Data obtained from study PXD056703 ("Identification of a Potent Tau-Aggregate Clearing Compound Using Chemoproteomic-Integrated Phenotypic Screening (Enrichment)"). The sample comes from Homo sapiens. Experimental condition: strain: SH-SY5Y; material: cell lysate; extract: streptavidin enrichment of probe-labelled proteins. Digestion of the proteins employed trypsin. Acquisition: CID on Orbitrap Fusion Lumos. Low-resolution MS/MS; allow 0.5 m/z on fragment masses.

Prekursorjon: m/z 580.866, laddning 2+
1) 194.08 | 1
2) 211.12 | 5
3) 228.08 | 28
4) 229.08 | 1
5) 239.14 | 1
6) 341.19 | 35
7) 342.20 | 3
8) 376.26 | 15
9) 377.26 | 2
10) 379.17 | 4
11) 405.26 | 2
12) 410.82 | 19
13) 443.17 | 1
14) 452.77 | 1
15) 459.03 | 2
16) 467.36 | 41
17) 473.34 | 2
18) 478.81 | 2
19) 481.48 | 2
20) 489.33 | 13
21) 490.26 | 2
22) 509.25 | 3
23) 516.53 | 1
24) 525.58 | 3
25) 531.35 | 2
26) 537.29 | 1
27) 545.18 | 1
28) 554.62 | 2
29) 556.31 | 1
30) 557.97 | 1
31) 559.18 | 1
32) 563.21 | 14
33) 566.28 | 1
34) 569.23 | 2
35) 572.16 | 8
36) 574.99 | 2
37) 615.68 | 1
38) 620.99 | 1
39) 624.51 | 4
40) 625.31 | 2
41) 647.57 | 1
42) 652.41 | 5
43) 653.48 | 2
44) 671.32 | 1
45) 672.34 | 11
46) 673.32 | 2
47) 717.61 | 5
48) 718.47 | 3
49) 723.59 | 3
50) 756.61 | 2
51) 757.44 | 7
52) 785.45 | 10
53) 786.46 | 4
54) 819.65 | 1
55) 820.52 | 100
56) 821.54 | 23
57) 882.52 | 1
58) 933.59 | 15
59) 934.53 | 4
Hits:
#1 VQLPAYLK[+229.1629]	99%
PTMs: a TMT 6/10/11-plex tag on K8 | Calculated mass: 1159.7168 Da | Protein: CDGSH iron-sulfur domain-containing protein 2 (CISD2, Q8N5K1) | Location: 12-19 | Protein's organism: Homo sapiens | Measured neutral mass: 1159.717 Da | Order not shown by the fragments: V1-Q2
Peak assignments: y1 376.26, y2 489.33, y3 652.41, y4 723.59, y5 820.52, y5++ 410.82, y6 933.59, y6++ 467.36, b2 228.08, b3 341.19, b5 509.25, b6 672.34, b7 785.45, b2-NH3 211.12, a7 757.44, y1 iso1 377.26, y2 iso1 490.26, y3 iso1 653.48, b6 iso1 673.32, b7 iso1 786.46, y5 iso1 821.54, y6 iso1 934.53